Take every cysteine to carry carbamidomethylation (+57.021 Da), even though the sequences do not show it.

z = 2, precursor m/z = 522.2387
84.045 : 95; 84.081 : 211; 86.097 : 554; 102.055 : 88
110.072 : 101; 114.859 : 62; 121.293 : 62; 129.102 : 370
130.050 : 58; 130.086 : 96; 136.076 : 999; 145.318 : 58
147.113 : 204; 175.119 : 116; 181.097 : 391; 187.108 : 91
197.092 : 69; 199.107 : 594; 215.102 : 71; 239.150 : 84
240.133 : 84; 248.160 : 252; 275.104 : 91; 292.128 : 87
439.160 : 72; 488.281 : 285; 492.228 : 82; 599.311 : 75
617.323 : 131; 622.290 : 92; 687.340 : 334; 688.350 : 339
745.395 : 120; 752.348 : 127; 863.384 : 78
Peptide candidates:
  YQM(ox)IDETK, probability 99%
Modified residues: oxidation on M3
Chemical formula: C44H70N10O17S
Calculated mass: 1042.4641 Da
Precursor error: -1.2 ppm
Cleavages seen: 5 of 7
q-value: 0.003
Measured neutral mass: 1042.463 Da
Order taken from the database: Y1-Q2, D5-E6
Assigned peaks: y1 147.11; y2 248.16; y4 492.23; y6 752.35; b2 292.13; b3 439.16; y1-H2O 129.10; y1-NH3 130.09; y6-CH4SO 688.35; y7-NH3 863.38; b2-NH3 275.10; imm. E-H2O 84.05; imm. K-NH3 84.08; imm. L/I 86.10; imm. E 102.06; imm. Y 136.08

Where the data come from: Peptides were generated by digestion with trypsin. The experiment used Q Exactive Plus as its mass spectrometer.